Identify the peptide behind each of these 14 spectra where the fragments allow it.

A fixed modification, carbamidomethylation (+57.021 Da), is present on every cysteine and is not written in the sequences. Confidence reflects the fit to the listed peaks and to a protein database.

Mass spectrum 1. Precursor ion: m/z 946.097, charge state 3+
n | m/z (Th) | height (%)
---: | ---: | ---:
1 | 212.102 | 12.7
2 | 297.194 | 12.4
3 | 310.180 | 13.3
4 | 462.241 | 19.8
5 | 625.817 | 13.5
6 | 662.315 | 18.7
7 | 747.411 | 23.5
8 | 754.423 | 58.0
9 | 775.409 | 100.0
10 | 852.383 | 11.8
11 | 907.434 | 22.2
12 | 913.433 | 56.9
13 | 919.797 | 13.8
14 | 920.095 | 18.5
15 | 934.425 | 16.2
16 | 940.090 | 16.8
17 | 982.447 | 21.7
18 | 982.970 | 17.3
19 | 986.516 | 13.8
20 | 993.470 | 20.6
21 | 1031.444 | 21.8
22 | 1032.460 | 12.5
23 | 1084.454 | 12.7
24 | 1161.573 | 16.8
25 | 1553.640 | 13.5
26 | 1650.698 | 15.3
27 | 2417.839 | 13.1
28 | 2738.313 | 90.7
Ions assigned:
310.180,y2 +ER(+6)
754.423,y6
1650.698,y15
1031.444,y20 2+
462.241,b4
662.315,b6 +EA
775.409,b7 +L
986.516,b10 +PGG
1161.573,y11-H3PO4
982.447,y20-H3PO4 2+
852.383,b18-H2O 2+
747.411,a7
913.433,prec-H3PO4 3+
940.090,prec-H2O 3+
212.102,internal PGG
Proposed peptide: R(+6)SPDEALPGGLSGCSSGSGHS(ph)PYALER(+6) (60%); alternatively R(+6)SPDEALPGGLSGCSSGS(ph)GHSPYALER(+6) (20%)
Too few site-determining ions to place the modification firmly.

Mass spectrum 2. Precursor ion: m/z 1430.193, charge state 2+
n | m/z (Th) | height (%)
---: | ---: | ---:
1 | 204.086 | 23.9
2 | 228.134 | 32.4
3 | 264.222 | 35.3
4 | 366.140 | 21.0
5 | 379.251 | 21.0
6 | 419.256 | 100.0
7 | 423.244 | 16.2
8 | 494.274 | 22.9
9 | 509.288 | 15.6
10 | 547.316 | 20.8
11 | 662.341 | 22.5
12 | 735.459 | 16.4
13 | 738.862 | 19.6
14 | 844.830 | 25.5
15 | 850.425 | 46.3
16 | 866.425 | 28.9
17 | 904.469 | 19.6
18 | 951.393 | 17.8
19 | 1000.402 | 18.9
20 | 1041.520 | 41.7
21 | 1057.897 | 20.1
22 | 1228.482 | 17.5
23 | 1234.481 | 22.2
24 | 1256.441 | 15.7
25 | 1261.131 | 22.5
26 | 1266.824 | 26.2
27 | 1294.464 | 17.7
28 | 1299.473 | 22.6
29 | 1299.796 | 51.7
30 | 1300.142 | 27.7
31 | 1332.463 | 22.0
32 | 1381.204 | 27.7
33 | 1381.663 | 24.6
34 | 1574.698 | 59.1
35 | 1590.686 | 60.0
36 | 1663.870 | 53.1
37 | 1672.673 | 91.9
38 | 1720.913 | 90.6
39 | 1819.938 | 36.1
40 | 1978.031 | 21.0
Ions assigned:
509.288,y5
735.459,y7 +IL
1663.870,y15
1720.913,y16 +G
1819.938,y17 +V
1978.031,y19 +SA
951.393,b10-H2O
1041.520,b12-H3PO4
1574.698,b17-H2O
1381.204,prec-H3PO4 2+
228.134,internal AVG
Proposed peptide: GLSAGS(ph)LSESAVGPVEACCLVILAAESK(+4) (30%); alternatively GLS(ph)AGSLSESAVGPVEACCLVILAAESK(+4) (20%); alternatively GLSAGSLS(ph)ESAVGPVEACCLVILAAESK(+4) (5%)
Too few site-determining ions to place the modification firmly.

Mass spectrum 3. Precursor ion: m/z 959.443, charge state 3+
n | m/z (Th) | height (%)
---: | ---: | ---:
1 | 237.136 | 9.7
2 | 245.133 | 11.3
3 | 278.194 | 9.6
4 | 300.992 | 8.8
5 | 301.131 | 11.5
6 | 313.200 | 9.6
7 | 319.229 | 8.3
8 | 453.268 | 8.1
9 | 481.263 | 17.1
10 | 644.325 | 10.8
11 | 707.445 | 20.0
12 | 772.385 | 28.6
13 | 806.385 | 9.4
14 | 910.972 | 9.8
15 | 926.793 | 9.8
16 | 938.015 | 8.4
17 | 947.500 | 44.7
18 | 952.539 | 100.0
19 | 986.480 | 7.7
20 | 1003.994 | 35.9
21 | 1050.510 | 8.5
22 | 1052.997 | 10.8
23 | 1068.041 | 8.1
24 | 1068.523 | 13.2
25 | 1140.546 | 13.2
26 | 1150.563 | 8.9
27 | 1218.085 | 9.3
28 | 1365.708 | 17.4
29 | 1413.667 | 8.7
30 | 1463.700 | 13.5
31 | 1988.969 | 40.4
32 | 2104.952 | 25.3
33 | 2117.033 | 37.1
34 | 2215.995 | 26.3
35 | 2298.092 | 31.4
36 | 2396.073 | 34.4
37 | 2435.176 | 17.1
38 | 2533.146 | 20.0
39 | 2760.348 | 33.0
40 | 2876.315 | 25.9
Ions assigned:
278.194,y2 +PR(+6)
313.200,y5 2+ +QGR(+6)
952.539,y8 +PTE
1463.700,y12
2104.952,y19
1052.997,y19 2+
2396.073,y21 +YQ
2533.146,y22 +H
245.133,b2 +LM
481.263,b4 +VH
644.325,b5 +Y
772.385,b6 +Q
1413.667,b13
1365.708,y12-H3PO4
1003.994,y19-H3PO4 2+
2215.995,y20-NH3
1068.041,y20-H3PO4 2+
2298.092,y21-H3PO4
2435.176,y22-H3PO4
1218.085,y22-H3PO4 2+
453.268,a4
926.793,prec-H3PO4 3+
237.136,internal VH
301.131,internal HY
Proposed peptide: LMVHYQPVAGSDDWGST(ph)PTEQGR(+6)PR(+6) (80%); alternatively LMVHYQPVAGSDDWGS(ph)TPTEQGR(+6)PR(+6) (10%)
Too few site-determining ions to place the modification firmly.
From protein: Triacylglycerol hydrolase DDHD2 (DDHD2, O94830); Species: Homo sapiens

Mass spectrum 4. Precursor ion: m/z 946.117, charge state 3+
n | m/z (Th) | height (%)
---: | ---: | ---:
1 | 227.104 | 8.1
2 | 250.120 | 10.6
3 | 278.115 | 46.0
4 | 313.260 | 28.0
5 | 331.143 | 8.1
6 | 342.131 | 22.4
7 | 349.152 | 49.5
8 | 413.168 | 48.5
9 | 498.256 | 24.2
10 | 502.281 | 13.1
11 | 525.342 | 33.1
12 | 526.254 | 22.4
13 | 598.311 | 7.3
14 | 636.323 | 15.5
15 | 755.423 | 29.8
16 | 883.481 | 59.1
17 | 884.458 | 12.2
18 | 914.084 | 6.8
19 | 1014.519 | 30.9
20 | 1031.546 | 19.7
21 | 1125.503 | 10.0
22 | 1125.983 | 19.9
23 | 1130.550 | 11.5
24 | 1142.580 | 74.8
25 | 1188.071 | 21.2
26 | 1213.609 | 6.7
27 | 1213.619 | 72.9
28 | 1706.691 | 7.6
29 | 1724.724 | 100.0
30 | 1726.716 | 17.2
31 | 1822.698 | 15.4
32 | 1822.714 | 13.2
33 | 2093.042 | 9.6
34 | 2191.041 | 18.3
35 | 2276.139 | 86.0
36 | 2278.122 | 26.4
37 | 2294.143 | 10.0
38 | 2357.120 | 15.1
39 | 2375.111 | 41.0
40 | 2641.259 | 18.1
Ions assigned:
636.323,y5
2191.041,y20
2375.111,y22 +PS
1188.071,y22 2+
278.115,b2 +NY
349.152,b3 +A
2093.042,y20-H3PO4
2357.120,y22-H2O
331.143,b3-H2O
250.120,a2
Proposed peptide: NYALPSPATTEGGSLTPVR(+6)DS(ph)PCTPR(+6) (30%); alternatively NYALPSPATTEGGSLT(ph)PVR(+6)DSPCTPR(+6) (15%)
Too few site-determining ions to place the modification firmly.

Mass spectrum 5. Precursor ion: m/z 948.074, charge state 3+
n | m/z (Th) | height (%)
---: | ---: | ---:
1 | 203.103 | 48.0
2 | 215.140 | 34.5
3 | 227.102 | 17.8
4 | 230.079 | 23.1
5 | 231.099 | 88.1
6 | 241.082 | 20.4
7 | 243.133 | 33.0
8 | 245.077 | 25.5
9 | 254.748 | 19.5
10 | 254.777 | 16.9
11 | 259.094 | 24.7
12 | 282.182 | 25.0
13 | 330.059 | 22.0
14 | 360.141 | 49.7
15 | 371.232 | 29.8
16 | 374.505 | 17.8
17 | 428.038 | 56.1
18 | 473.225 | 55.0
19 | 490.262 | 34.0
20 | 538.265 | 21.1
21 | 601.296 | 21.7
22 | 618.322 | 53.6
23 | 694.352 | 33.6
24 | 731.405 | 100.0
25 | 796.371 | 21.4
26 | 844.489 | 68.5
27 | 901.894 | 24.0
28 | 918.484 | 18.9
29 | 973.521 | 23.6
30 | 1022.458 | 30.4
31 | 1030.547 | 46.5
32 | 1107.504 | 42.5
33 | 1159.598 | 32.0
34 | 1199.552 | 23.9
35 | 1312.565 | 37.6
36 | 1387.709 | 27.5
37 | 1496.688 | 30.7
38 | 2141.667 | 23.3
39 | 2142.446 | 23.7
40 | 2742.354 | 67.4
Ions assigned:
490.262,y4
618.322,y5 +Q
731.405,y6 +I
844.489,y7 +I
1030.547,y9 +GE
1159.598,y10 +E
231.099,b2 +TE
360.141,b3 +E
473.225,b4 +L
1107.504,b9
601.296,y5-NH3
203.103,a2
215.140,internal EL-CO
241.082,internal EE-H2O
243.133,internal EL
259.094,internal EE
371.232,internal KLE
Proposed peptide: TEELIES(ph)PKLES(ph)S(ph)EGEIIQTVDR (90%)
PTMs: phosphorylation on S7, phosphorylation on S12 and phosphorylation on S13; Explained intensity: 55%; Bonds covered: 10 of 22; From protein: Protein SCAF11 (SCAF11, Q99590); Species: Homo sapiens

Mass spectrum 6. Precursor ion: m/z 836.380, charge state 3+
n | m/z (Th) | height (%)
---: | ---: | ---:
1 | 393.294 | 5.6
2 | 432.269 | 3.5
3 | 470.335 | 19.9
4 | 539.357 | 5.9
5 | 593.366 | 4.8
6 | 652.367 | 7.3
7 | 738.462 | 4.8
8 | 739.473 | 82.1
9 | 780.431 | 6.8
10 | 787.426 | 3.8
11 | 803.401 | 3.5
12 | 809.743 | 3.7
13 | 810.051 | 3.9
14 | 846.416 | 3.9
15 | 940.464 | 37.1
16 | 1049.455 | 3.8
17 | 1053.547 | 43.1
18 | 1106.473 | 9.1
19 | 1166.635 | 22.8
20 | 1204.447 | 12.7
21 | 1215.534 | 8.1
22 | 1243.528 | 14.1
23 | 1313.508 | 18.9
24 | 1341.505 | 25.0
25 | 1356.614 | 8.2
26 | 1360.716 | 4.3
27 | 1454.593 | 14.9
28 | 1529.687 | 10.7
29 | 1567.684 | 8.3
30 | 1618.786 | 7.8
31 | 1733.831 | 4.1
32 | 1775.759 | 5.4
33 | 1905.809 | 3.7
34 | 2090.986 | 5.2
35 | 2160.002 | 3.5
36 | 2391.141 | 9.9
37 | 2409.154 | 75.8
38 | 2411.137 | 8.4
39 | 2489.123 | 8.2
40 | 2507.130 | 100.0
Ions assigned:
393.294,y3 +VLR(+6)
652.367,y6 +SGD
780.431,y7 +Q
940.464,y8 +C
1053.547,y9 +I
1166.635,y10 +L
1360.716,y12 +GH
1618.786,y14 +EE
1733.831,y15 +D
2090.986,y18 +IED
1204.447,b10
1341.505,b11 +H
1454.593,b12 +L
1567.684,b13 +I
2160.002,y19-H3PO4
432.269,b4-H3PO4
1049.455,b9-H3PO4
1106.473,b10-H3PO4
1243.528,b11-H3PO4
1356.614,b12-H3PO4
1313.508,a11
2507.130,prec
Proposed peptide: SR(+6)S(ph)IEDDEEGHLICQSGDVLR(+6) (55%); alternatively S(ph)R(+6)SIEDDEEGHLICQSGDVLR(+6) (45%)
Too few site-determining ions to place the modification firmly.
From protein: Dual specificity protein kinase CLK4 (CLK4, Q9HAZ1); Species: Homo sapiens

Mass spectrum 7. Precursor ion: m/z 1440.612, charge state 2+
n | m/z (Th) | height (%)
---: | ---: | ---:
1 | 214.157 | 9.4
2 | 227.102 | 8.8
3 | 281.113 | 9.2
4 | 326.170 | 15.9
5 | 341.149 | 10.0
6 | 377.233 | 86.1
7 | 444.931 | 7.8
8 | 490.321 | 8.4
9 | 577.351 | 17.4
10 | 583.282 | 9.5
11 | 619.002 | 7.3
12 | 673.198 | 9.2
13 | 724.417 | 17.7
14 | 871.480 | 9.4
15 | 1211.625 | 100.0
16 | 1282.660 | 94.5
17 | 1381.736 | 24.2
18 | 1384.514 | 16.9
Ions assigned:
377.233,y3 +PEK(+4)
490.321,y4 +L
577.351,y5 +S
724.417,y6 +F
871.480,y7 +F
1211.625,y10 +PEN
1282.660,y11 +A
1381.736,y12 +V
326.170,b3-NH3
214.157,a2
227.102,internal PE
341.149,internal PEN
Proposed peptide: QITQEEDDS(ph)DEEVAPENFFSLPEK(+4) (80%); alternatively QIT(ph)QEEDDSDEEVAPENFFSLPEK(+4) (5%)
Too few site-determining ions to place the modification firmly.
From protein: Proline-rich protein PRCC (PRCC, Q92733); Species: Homo sapiens

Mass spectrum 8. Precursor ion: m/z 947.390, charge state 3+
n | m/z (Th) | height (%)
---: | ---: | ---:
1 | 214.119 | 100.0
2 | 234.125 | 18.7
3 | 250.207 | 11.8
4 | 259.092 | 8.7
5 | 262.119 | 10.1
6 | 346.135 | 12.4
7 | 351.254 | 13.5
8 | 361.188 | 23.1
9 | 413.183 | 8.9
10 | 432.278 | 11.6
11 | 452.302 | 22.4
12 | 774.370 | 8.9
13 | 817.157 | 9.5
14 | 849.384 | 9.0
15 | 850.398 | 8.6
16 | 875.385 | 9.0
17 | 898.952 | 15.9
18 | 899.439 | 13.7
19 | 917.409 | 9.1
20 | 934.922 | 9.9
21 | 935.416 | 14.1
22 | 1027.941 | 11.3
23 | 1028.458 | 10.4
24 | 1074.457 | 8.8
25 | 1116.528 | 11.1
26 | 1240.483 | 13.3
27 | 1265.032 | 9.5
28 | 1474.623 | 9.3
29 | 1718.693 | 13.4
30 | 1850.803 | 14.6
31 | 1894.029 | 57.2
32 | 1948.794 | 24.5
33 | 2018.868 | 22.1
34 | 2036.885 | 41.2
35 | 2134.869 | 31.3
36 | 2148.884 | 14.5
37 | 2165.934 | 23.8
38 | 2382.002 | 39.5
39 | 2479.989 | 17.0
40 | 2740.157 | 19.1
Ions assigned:
250.207,y2 +VK(+4)
351.254,y3 +T
452.302,y4 +T
1116.528,y10
1474.623,y13 +DQD
1718.693,y15 +ED
1948.794,y17 +TE
2134.869,y19 +GE
2479.989,y22 +SEE
1240.483,y22 2+
214.119,b2 +VN
361.188,b3 +F
875.385,y16-H3PO4 2+
1850.803,y17-H3PO4
2036.885,y19-H3PO4
2165.934,y20-H3PO4
2382.002,y22-H3PO4
1265.032,y23-H3PO4 2+
234.125,internal NF-CO
259.092,internal EE
262.119,internal NF
Proposed peptide: VNFSEEGETEEDDQDSSHS(ph)SVTTVK(+4) (30%); alternatively VNFSEEGETEEDDQDSSHSS(ph)VTTVK(+4) (25%); alternatively VNFSEEGETEEDDQDSS(ph)HSSVTTVK(+4) (20%); alternatively VNFSEEGETEEDDQDS(ph)SHSSVTTVK(+4) (20%)
Too few site-determining ions to place the modification firmly.
From protein: Torsin-1A-interacting protein 1 (TOR1AIP1, Q5JTV8); Species: Homo sapiens

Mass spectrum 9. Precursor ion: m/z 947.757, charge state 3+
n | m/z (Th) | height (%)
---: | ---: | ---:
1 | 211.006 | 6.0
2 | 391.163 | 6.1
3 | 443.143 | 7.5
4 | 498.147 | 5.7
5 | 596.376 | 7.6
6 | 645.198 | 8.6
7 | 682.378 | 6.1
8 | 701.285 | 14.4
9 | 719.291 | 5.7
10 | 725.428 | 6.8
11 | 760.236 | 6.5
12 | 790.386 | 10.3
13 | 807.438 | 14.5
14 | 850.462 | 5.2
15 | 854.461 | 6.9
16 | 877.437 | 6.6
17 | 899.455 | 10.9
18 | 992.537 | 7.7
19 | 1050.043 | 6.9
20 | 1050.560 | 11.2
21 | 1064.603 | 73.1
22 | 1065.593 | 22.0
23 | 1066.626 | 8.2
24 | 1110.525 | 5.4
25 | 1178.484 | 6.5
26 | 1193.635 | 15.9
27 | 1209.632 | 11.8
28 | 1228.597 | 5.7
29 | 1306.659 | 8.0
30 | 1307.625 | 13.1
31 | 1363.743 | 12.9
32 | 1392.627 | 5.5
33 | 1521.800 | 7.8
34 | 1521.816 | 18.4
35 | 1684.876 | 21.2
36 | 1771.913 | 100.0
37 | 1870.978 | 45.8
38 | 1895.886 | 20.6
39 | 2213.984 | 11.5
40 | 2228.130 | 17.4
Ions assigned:
596.376,y5
854.461,y7 +EE
1064.603,y9 +PL
1193.635,y10 +E
1363.743,y12 +GL
682.378,y12 2+
1521.816,y14 +GT
1684.876,y15 +Y
1771.913,y16 +S
1870.978,y17 +V
992.537,y18 2+ +L
1050.043,y19 2+ +D
2228.130,y20 +E
645.198,b6-H3PO4
Proposed peptide: DS(ph)DSEEDLVSYGTGLEPLEEGER(+6)PK(+4) (55%); alternatively DSDS(ph)EEDLVSYGTGLEPLEEGER(+6)PK(+4) (45%)
Too few site-determining ions to place the modification firmly.
From protein: G patch domain-containing protein 1 (GPATCH1, Q9BRR8); Species: Homo sapiens

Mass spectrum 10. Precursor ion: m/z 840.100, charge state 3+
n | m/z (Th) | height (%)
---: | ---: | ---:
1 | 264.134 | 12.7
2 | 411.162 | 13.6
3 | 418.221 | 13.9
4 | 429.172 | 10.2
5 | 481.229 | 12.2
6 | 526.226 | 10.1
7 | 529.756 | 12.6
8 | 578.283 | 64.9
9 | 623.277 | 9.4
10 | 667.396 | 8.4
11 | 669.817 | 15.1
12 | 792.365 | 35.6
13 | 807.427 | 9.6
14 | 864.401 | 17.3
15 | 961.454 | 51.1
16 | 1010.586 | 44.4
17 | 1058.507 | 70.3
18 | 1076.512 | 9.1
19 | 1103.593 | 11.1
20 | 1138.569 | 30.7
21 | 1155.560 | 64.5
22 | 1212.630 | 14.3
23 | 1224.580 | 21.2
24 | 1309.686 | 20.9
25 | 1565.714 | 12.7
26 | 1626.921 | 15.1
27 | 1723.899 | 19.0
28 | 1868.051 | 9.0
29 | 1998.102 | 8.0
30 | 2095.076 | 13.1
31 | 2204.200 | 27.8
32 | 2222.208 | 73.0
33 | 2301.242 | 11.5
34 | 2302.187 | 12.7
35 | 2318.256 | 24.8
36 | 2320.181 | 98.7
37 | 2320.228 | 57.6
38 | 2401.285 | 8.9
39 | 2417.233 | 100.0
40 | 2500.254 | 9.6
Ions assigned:
667.396,y7
1010.586,y10 +PVF
1723.899,y16
2095.076,y19 +EEL
2320.181,y21 +PQ
2417.233,y22 +P
1868.051,y18-H3PO4
2222.208,y21-H3PO4
2302.187,y21-H2O
1138.569,b10-NH3
Proposed peptide: TPPQEELPTR(+6)VSS(ph)PVFGATSSIK(+4) (50%); alternatively TPPQEELPTR(+6)VS(ph)SPVFGATSSIK(+4) (10%)
Too few site-determining ions to place the modification firmly.

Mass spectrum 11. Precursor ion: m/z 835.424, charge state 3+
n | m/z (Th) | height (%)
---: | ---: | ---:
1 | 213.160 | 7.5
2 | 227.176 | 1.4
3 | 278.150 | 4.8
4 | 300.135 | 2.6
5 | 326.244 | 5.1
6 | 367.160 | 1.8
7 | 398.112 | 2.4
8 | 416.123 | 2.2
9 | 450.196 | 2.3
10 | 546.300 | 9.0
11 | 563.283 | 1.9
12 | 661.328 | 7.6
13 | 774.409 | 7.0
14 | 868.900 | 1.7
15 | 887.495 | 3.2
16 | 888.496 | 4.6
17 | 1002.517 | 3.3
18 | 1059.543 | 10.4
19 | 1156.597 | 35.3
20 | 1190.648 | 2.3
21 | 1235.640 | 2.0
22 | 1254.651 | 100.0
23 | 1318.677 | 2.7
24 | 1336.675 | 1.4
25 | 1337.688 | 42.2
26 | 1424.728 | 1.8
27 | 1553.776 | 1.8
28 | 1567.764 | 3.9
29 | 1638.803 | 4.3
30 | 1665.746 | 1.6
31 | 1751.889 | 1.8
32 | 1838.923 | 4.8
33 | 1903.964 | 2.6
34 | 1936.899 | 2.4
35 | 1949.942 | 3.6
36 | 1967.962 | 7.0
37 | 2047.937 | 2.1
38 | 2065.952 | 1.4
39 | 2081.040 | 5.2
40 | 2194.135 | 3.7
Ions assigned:
1665.746,y13
868.900,y14 2+ +A
1936.899,y16 +SL
2065.952,y17 +E
213.160,b2 +VL
326.244,b3 +L
1190.648,y10-H3PO4
1567.764,y13-H3PO4
1638.803,y14-H3PO4
1751.889,y15-H3PO4
1838.923,y16-H3PO4
1967.962,y17-H3PO4
2047.937,y17-H2O
2081.040,y18-H3PO4
2194.135,y19-H3PO4
Proposed peptide: VLLIESLATM(ox)EPDS(ph)R(+6)PELQEK(+4) (80%); alternatively VLLIESLAT(ph)M(ox)EPDSR(+6)PELQEK(+4) (10%)
Too few site-determining ions to place the modification firmly.
From protein: Proteasome adapter and scaffold protein ECM29 (ECPAS, Q5VYK3); Species: Homo sapiens

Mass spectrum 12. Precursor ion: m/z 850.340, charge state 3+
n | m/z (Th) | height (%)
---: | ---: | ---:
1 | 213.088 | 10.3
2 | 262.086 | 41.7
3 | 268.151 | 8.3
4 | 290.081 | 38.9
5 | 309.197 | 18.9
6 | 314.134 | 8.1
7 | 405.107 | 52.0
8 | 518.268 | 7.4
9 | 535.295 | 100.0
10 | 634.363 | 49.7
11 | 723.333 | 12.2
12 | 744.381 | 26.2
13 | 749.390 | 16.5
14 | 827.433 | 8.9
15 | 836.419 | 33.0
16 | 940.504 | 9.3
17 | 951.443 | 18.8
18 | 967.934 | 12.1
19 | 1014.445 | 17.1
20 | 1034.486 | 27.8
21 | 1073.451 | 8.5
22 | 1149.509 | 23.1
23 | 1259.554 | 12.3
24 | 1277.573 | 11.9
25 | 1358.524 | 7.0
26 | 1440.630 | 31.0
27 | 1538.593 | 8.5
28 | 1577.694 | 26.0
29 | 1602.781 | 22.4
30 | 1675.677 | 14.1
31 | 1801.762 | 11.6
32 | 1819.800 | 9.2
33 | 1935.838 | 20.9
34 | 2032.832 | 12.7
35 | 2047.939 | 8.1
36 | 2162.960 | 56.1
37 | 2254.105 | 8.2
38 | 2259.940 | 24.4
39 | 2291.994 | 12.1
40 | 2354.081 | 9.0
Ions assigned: nothing assigned
Proposed peptide: unknown

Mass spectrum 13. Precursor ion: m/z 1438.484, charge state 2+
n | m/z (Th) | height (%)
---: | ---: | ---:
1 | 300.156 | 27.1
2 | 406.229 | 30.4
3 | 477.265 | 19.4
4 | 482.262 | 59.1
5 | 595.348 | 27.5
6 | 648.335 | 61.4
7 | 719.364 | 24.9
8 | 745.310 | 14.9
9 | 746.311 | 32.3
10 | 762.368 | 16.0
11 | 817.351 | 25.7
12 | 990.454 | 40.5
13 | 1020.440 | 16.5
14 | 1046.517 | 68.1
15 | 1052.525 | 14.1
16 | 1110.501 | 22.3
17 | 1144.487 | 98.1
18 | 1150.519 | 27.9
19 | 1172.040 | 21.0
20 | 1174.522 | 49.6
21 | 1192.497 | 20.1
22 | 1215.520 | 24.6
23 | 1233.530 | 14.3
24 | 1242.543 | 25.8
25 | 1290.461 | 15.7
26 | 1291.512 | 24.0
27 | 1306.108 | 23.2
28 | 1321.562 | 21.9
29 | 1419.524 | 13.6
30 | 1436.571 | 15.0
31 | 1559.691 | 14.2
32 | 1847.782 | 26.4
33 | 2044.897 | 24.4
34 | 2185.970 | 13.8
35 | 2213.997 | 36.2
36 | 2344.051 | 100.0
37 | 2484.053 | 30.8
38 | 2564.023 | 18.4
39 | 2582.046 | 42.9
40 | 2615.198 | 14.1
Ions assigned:
406.229,y4
477.265,y5 +A
745.310,y7 +S(ph)T
1290.461,y12
1419.524,y13 +E
300.156,b3 +ALD
762.368,y8-H3PO4
1020.440,y10-H3PO4
1192.497,y12-H3PO4
1436.571,y14-H3PO4
482.262,b5-H3PO4
595.348,b6-H3PO4
Proposed peptide: ALDIS(ph)LS(ph)S(ph)GEEDEGDEEDS(ph)TAGTTK (50%); alternatively ALDIS(ph)LS(ph)S(ph)GEEDEGDEEDST(ph)AGTTK (40%)
Too few site-determining ions to place the modification firmly.
From protein: pre-rRNA 2'-O-ribose RNA methyltransferase FTSJ3 (FTSJ3, Q8IY81); Species: Homo sapiens

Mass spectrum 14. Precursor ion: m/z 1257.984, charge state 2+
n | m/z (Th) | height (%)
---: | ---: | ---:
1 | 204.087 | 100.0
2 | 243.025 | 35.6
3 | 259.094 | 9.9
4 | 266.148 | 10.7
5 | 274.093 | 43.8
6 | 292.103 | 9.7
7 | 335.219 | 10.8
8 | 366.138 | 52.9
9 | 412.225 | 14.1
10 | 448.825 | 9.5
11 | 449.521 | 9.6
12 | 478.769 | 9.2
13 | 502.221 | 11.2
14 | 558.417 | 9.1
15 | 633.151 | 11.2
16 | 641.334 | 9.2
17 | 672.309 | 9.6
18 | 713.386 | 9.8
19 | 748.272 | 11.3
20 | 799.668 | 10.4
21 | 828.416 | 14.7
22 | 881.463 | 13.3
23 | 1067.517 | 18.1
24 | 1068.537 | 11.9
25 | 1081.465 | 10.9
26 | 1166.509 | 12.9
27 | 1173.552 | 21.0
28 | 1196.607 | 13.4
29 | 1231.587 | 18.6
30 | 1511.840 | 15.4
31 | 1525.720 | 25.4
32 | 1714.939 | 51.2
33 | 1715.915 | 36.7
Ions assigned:
412.225,y4
713.386,y7 +STI
828.416,y8 +D
1173.552,y11 +MDV
Proposed peptide: M(ox)DSEDSIS(ph)S(ph)TIMDVDSTISSGR(+6) (10%); alternatively M(ox)DSEDS(ph)ISST(ph)IMDVDSTISSGR(+6) (10%); alternatively M(ox)DSEDS(ph)ISS(ph)TIMDVDSTISSGR(+6) (5%); alternatively M(ox)DSEDSIS(ph)ST(ph)IMDVDSTISSGR(+6) (5%)
Too few site-determining ions to place the modification firmly.

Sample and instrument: Sample organism: Homo sapiens. The proteins underwent trypsin digestion. The mass spectrometer was Q Exactive HF-X. The peak lists were processed by MaxQuant, which moves fragments of known charge to their 1+ m/z.